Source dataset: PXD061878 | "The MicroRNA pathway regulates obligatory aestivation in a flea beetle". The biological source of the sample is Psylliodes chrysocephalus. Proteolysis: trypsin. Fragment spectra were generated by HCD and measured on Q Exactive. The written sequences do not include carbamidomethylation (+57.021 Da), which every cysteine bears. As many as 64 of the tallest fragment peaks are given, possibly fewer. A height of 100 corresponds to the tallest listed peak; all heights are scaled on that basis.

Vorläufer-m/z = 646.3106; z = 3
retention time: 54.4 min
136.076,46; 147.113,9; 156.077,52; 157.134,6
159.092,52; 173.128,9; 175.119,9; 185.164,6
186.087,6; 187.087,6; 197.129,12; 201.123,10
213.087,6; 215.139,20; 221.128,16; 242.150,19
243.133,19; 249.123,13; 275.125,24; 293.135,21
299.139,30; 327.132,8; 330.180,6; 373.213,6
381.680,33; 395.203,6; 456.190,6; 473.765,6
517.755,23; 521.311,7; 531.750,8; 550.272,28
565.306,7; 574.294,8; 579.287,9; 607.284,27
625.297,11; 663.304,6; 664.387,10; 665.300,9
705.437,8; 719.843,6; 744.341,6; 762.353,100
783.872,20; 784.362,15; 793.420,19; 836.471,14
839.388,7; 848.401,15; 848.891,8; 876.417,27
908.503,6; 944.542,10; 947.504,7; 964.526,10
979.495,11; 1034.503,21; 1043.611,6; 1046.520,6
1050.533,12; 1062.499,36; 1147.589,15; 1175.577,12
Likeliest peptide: not identified